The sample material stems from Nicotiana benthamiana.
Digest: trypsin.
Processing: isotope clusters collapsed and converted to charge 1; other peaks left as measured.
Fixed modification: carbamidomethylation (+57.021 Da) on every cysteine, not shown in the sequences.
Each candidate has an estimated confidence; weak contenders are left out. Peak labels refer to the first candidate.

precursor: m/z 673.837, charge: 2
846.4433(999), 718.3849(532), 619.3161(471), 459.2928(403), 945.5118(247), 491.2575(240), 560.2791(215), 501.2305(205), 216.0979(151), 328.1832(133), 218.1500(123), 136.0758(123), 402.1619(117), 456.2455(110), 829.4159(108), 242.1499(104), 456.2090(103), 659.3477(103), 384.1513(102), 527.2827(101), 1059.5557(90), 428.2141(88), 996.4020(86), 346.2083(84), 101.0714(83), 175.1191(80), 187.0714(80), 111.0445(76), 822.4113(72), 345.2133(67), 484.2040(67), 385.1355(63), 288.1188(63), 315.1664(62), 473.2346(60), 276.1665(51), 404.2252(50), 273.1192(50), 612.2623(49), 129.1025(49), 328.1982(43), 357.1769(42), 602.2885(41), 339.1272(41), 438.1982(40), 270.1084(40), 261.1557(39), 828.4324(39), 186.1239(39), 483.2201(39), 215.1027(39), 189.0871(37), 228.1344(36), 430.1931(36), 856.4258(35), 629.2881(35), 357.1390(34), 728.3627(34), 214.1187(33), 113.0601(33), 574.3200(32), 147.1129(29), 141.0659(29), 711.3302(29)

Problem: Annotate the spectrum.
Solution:
  175.12 y1
  276.17 y2
  404.23 y3
  491.26 y4
  619.32 y5
  718.38 y6
  846.44 y7
  945.51 y8
  1059.56 y9
  187.07 b2
  288.12 b3
  402.16 b4
  501.23 b5
  629.29 b6
  728.36 b7
  602.29 y5-NH3
  828.43 y7-H2O
  829.42 y7-NH3
  270.11 b3-H2O
  384.15 b4-H2O
  385.14 b4-NH3
  483.22 b5-H2O
  484.20 b5-NH3
  612.26 b6-NH3
  711.33 b7-NH3
  473.23 a5
  186.12 internal NV-CO
  214.12 internal NV
  216.10 internal TN
  228.13 internal VQ
  315.17 internal TNV
  430.19 internal DTNV
  101.07 Q immonium

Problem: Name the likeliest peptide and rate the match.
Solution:
* ADTNVQVQSQTR [almost certain, 99%]